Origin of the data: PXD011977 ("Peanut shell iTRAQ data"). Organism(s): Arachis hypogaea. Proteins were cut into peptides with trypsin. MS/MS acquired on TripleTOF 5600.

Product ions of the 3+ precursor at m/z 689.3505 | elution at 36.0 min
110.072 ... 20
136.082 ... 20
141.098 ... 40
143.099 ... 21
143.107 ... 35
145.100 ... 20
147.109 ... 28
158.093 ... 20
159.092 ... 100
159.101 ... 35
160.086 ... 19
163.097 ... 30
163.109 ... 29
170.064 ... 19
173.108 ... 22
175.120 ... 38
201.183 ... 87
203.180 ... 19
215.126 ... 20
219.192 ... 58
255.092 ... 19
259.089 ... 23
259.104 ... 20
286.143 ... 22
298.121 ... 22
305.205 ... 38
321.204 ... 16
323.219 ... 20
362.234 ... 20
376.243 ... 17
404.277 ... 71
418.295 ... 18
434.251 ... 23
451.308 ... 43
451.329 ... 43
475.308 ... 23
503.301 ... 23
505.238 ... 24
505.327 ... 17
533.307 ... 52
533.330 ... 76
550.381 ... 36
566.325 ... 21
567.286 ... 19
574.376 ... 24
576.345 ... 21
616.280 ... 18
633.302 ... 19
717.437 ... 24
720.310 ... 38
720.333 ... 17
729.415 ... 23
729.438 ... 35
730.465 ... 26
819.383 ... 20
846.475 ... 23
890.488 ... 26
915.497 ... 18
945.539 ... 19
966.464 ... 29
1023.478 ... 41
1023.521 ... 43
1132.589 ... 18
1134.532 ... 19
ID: (itraq8)-VEPVWQGFVSQTNDR
Assignment confidence: secure, 99%
PTMs: an iTRAQ 8-plex tag on the N-terminus
Calculated mass: 2065.0536 Da
Mass error: -11.6 ppm
Share of listed intensity explained: 29%
Cleavages seen: 10 of 14
Measured neutral mass: 2065.030 Da
Stretches of unproven order: P3-V4, W5-Q6, T12-D14
Marked peaks: 159.092 [imm W]; 533.330 [b2]; 404.277 [b1]; 1023.478 [y9]; 175.120 [y1]; 729.438 [b4]; 966.464 [y8]; 505.238 [y4]; 158.093 [y1-NH3]; 819.383 [y7]; 1134.532 [y10-NH3]; 633.302 [y5]; 616.280 [y5-NH3]; 720.333 [y6]; 505.327 [a2]